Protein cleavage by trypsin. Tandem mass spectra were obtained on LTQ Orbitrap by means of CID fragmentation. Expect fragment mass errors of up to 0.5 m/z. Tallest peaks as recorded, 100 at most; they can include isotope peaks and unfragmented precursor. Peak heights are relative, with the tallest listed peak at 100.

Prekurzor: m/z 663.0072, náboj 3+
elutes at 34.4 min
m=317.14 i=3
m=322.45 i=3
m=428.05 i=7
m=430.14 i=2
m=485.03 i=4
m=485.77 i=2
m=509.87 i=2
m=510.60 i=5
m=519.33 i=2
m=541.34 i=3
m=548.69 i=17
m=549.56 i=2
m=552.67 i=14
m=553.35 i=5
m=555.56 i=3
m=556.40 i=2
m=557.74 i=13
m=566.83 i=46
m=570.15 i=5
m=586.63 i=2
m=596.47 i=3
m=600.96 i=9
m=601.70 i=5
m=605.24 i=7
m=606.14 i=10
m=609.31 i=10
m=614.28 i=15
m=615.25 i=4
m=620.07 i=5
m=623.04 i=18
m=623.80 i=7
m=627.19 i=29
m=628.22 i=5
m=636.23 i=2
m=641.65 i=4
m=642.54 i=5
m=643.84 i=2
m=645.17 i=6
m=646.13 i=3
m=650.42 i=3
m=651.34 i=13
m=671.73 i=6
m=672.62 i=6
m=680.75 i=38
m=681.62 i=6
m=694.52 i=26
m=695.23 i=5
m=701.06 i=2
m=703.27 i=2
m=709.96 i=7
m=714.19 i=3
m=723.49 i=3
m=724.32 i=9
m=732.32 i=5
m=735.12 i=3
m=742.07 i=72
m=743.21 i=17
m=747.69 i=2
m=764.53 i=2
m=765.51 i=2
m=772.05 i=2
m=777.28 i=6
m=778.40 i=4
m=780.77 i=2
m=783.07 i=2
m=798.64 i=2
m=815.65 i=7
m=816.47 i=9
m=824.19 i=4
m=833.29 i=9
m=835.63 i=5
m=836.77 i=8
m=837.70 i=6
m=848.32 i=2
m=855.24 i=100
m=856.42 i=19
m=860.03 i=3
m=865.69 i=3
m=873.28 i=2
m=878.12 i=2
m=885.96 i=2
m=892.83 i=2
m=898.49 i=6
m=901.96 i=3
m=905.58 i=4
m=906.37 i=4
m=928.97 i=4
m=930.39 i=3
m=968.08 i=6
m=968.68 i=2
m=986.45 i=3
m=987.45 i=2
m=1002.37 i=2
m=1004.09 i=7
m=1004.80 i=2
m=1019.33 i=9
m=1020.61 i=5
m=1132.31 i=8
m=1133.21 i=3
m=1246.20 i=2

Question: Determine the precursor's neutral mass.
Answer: The value is 1986.000 Da, the product of (m/z − 1.00728) and 3.

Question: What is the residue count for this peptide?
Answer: It has 18 residues.

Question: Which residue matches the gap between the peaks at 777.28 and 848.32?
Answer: The spacing comes out at 71.04. That corresponds to alanine (A), residue mass 71.04.

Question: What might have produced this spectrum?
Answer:
  STKPLSYAGNIIDGM(ox)TFR: 99%

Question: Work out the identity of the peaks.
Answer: 627.19 y(5), 742.07 y(6), 855.24 y(7), 606.14 y(11)²⁺, 317.14 b(3), 614.28 b(6), 777.28 b(7), 848.32 b(8), 1019.33 b(10), 1132.31 b(11), 566.83 b(11)²⁺, 623.04 b(12)²⁺, 680.75 b(13)²⁺, 833.29 b(16)²⁺, 557.74 b(11)-H2O²⁺, 615.25 b(6) iso1, 628.22 y(5) iso1, 743.21 y(6) iso1, 778.40 b(7) iso1, 856.42 y(7) iso1, 1133.21 b(11) iso1

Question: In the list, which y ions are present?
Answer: y5, y6, y7 and y11.

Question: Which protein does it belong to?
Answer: PepS aminopeptidase (C8U37_11095, A0A2T5IK37), residues 270 to 287.

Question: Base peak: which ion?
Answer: m/z 855.24 is labelled y(7), which refers to the last 7 residues (IDGMTFR), charge 1+.